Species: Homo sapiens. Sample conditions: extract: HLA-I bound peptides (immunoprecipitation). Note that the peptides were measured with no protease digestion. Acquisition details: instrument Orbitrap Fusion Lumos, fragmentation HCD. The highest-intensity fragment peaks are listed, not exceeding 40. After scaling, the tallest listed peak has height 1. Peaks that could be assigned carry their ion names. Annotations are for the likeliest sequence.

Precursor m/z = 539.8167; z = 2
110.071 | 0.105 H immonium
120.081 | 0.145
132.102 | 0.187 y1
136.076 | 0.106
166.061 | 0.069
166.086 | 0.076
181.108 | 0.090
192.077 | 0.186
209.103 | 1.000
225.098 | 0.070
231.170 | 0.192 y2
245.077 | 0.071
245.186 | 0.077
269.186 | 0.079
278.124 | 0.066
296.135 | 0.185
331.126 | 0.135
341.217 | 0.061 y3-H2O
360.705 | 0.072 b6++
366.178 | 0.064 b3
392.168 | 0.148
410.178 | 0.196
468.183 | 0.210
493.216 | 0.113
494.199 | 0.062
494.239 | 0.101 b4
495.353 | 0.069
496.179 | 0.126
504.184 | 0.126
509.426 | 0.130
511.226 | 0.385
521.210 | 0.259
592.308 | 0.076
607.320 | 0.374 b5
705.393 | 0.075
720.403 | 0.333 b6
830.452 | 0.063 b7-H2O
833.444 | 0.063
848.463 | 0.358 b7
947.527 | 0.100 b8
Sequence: EHVQLLQVI
Chance of being right: 0.95
Elemental formula: C49H83N13O14
Bonds covered: 6 of 8
Taxon: Homo sapiens
Neutral mass: 1077.619 Da
Order not shown by the fragments: E1-V3